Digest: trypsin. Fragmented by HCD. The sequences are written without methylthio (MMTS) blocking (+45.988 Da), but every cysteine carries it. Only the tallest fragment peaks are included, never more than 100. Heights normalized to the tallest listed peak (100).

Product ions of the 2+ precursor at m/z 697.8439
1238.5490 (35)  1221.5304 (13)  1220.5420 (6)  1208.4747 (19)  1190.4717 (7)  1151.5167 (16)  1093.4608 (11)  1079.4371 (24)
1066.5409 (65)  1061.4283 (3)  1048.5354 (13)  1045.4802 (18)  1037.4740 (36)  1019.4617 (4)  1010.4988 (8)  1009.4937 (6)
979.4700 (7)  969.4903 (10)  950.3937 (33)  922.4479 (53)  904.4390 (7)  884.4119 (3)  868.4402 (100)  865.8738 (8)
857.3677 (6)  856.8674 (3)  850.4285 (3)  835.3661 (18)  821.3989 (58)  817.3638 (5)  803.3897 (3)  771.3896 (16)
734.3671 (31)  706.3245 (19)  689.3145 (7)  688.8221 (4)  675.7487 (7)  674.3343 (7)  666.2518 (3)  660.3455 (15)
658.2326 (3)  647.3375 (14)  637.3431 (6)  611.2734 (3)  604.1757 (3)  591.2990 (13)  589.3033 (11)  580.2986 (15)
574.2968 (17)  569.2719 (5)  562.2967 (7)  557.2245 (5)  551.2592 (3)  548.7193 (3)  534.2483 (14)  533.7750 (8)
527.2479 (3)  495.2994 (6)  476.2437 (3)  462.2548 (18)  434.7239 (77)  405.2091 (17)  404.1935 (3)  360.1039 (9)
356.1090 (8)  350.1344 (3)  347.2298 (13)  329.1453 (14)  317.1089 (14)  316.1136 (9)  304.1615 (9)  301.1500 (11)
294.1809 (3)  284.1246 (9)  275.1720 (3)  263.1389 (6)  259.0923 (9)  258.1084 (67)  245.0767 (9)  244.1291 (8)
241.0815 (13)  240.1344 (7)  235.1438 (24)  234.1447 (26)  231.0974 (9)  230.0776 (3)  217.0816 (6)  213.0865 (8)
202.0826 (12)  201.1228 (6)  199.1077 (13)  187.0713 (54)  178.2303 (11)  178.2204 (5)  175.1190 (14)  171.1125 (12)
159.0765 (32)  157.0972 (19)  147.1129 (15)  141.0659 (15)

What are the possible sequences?
GEAAPTPPPDSEVK - confident

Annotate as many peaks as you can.
y1+ +K 147.1129
y4+ +SEV 462.2548
y6+ +PD 674.3343
y7+ +P 771.3896
y8+ +P 868.4402
y8++ 434.7239
y9+ +T 969.4903
y10+ +P 1066.5409
y10++ 533.7750
b2+ +GE 187.0713
b3+ +A 258.1084
b4+ +A 329.1453
b6+ +PT 527.2479
y8-H2O+ 850.4285
y9-H2O++ 476.2437
y10-H2O+ 1048.5354
a2+ 159.0765
a4+ 301.1500
int AAP 240.1344

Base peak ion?
Identity of m/z 868.4402: y8+ - the last 8 residues (PPPDSEVK), charge 1+.

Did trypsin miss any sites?
No, none.

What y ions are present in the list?
y1, y4, y6, y7, y8, y9 and y10.